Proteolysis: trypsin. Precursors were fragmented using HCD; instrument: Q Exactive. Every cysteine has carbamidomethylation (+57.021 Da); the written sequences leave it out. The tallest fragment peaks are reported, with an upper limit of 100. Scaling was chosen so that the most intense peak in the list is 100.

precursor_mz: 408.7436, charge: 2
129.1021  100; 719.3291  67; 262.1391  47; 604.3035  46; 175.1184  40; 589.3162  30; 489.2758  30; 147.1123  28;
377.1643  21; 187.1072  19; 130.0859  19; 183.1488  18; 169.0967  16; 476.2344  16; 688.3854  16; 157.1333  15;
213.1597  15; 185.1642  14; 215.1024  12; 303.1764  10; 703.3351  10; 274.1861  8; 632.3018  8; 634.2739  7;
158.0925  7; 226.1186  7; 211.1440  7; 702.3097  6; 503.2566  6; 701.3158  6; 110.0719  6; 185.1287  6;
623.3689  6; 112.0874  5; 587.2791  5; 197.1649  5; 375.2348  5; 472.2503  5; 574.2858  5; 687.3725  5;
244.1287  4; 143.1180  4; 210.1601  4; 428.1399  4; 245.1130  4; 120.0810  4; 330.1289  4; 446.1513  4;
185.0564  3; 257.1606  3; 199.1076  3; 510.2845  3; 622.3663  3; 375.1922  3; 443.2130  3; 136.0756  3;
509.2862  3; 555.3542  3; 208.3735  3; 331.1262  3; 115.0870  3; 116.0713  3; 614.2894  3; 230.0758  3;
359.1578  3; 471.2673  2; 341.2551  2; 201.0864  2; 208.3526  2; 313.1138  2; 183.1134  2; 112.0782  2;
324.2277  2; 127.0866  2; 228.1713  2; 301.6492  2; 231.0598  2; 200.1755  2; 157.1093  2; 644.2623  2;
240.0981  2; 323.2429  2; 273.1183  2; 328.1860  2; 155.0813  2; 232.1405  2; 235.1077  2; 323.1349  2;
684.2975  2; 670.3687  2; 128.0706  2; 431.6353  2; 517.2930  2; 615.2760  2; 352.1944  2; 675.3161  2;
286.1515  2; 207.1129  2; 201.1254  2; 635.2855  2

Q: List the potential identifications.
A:
* KVIVDDK - 0.99

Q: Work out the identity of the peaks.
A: y1 +K 147.1123, y2 +D 262.1391, y3 +D 377.1643, y4 +V 476.2344, y5 +I 589.3162, y6 +V 688.3854, b2 +KV 228.1713, b3 +I 341.2551, b5 +VD 555.3542, b6 +D 670.3687, y1-H2O 129.1021, y1-NH3 130.0859, y2-H2O 244.1287, y2-NH3 245.1130, y3-H2O 359.1578, b2-H2O 210.1601, b2-NH3 211.1440, b3-H2O 323.2429, b3-NH3 324.2277, a2 200.1755, int. IVD 328.1860, int. VDD 330.1289, int. IVDD 443.2130